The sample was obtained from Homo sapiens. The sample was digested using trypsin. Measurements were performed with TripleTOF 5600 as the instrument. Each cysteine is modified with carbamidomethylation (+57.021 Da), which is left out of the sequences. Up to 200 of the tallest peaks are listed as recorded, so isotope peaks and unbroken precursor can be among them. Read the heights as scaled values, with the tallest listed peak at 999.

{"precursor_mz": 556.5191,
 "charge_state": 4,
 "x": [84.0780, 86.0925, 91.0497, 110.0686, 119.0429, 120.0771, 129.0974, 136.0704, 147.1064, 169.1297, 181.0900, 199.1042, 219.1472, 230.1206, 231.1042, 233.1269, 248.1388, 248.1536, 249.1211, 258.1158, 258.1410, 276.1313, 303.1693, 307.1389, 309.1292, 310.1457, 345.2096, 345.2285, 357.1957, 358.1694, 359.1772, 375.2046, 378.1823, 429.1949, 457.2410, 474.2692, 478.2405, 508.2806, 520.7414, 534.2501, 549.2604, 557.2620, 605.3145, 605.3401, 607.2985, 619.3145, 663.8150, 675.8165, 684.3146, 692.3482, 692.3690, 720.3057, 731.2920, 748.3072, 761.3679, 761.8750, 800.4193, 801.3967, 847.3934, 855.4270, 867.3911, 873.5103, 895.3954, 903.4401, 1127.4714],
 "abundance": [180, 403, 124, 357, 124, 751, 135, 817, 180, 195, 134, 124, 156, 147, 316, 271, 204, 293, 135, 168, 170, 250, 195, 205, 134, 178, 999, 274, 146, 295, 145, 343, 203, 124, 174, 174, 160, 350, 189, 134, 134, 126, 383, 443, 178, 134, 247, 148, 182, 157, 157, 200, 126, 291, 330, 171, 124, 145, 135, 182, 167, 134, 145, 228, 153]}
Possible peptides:
1. QFVVFEGNHYFYSPYPTK (high)
Mods: none
Elemental formula: C109H143N23O28
Calculated monoisotopic mass: 2222.0473 Da
Error: +0.0 ppm
Intensity explained: 37%
Backbone bonds with an ion: 9 of 17
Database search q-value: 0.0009
From protein: Dolichyl-diphosphooligosaccharide--protein glycosyltransferase subunit 1 (RPN1, P04843)
Protein positions: 152-169
Order not shown by the fragments: Q1-F2, F5-F11, T17-K18
Assignments:
110.0686 Imm-H
248.1388 a2
248.1536 y2
258.1158 b2-H2O
276.1313 b2
303.1693 y5^2
309.1292 internal-GNH
345.2096 y3
357.1957 b3-H2O
358.1694 b3-NH3
359.1772 b3-NH3+i
375.2046 b3
457.2410 b4-NH3
474.2692 b4
508.2806 y4
520.7414 b9-H2O^2
605.3401 y5
675.8165 b11-H2O^2
692.3690 y6
855.4270 y7
903.4401 b8-H2O